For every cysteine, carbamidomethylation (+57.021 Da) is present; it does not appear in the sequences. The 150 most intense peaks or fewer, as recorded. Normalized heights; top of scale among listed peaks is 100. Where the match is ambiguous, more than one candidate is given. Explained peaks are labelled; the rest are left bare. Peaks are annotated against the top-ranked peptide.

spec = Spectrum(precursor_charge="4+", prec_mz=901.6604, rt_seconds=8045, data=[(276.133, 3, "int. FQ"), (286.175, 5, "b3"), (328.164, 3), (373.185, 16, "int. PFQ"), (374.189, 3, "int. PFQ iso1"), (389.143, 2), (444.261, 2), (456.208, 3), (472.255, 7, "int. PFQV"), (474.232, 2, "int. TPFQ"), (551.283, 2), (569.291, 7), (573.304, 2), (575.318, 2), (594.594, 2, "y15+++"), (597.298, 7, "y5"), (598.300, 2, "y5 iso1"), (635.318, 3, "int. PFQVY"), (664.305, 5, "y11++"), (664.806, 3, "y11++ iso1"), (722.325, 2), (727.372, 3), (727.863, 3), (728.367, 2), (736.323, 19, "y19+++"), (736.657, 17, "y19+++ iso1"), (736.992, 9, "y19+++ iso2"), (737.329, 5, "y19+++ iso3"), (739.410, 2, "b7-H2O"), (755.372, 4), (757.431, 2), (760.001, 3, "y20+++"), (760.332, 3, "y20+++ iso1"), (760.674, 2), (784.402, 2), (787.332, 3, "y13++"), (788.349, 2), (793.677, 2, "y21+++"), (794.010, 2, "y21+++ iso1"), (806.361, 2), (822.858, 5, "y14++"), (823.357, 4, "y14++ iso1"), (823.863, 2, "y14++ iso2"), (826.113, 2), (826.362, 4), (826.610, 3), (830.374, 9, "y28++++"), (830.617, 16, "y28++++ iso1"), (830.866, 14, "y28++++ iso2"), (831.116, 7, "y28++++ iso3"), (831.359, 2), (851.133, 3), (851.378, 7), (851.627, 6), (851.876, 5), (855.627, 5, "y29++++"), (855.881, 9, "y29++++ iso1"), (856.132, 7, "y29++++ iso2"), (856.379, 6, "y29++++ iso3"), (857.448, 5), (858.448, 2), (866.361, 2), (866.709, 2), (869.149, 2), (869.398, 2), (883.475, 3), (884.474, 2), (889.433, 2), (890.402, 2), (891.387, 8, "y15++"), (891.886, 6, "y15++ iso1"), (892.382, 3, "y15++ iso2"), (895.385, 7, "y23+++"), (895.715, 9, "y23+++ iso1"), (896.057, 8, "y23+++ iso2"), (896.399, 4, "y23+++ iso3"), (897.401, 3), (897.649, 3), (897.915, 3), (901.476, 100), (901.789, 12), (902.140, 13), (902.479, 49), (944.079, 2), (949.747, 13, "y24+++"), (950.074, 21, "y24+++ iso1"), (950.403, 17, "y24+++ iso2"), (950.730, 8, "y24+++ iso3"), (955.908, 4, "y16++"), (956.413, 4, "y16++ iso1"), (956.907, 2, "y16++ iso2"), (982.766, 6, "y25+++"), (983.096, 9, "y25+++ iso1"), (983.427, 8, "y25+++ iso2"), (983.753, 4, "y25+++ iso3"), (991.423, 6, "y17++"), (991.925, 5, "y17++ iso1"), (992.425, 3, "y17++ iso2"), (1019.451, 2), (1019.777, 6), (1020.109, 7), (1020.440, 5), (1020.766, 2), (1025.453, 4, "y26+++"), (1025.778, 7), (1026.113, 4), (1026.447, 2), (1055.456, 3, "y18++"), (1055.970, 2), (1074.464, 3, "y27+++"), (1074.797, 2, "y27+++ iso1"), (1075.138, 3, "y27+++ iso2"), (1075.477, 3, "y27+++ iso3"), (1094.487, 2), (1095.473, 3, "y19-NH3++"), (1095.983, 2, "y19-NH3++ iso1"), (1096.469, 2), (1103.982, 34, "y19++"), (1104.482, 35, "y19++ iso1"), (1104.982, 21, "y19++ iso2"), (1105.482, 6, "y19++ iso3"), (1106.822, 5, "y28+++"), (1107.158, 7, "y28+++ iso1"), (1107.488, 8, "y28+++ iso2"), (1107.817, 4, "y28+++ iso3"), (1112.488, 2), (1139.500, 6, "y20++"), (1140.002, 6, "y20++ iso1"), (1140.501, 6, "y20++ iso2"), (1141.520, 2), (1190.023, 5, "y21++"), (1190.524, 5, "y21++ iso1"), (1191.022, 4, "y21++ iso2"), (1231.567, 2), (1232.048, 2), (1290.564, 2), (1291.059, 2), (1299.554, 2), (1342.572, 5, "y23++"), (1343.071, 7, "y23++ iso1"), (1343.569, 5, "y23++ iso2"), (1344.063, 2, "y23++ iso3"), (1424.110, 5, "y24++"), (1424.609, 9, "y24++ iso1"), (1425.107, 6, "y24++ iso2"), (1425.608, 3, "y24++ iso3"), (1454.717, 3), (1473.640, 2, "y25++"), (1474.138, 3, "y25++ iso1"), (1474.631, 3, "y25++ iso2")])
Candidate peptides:
1. IATPFQVYSW[+31.9898]TAPQAEHAMDCVRAEDAYTSR | high, 85%
2. anything else | very low, 15%
Formula: C156H231N43O52S2; Calculated monoisotopic mass: 3602.6195 Da; Mass error: -1.9 ppm; Matched intensity: 63%; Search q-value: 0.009

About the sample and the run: The study covers Homo sapiens and Mus musculus. The protease here was trypsin. Spectra were acquired on Q Exactive.